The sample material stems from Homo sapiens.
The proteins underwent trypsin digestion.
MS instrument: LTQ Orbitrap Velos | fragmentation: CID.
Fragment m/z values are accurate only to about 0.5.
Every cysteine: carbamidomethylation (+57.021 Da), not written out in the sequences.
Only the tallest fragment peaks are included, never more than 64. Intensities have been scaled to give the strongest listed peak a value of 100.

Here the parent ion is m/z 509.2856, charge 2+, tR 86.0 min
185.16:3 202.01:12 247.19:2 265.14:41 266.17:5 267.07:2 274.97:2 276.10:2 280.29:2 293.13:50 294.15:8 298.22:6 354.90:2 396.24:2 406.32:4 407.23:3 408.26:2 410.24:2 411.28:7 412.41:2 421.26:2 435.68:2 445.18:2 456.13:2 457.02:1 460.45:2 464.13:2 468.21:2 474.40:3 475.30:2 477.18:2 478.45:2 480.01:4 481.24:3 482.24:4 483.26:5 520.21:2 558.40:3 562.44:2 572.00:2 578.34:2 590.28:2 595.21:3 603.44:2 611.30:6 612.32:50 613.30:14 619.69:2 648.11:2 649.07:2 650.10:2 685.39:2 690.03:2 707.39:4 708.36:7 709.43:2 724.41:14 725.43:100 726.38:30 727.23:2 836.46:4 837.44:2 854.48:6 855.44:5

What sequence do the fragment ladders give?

Precursor record: m/z 509.2856 | charge 2+ | neutral mass 1016.557 Da.

y ladder (C-terminus first), start = water + proton (19.018):
y(n) 185.16: +166.14 = a stretch of undetermined residues
y(n) 298.22: +113.06 = L/I
y(n) 411.28: +113.06 = L/I
y(n) 612.32: +201.04 = a mass that would fit N + S
y(n) 725.43: +113.11 = L/I
y(n) 854.48: +129.05 = E
Intact peptide (MH+) less the final y ion: 163.08 = Y

b ladder, read from the N-terminal end, beginning with a proton (1.007):
b2 293.13: +292.12 = a mass that would fit E + Y
b3 406.32: +113.19 = L/I

That gives YEL[201.04 Da]LL[166.14 Da]; these steps do not settle the rest. L stands for leucine or isoleucine, which have the same mass.

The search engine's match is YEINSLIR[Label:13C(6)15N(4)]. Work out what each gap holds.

201.04: NS, 201.075 by calculation
166.14: R[Label:13C(6)15N(4)], 166.109 by calculation
Its calculated mass is 1016.553 Da, and the precursor gives 1016.557.

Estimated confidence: very high
Peak labels:
725.43 → y6
612.32 → y5
293.13 → b2
265.14 → a2
726.38 → y6 M+1
613.30 → y5 M+1
708.36 → y6-NH3
411.28 → y3
298.22 → y2
854.48 → y7
406.32 → b3
836.46 → y7-H2O
707.39 → y6-H2O
185.16 → y1
590.28 → b5-NH3
709.43 → y6-NH3 M+1
412.41 → y3 M+1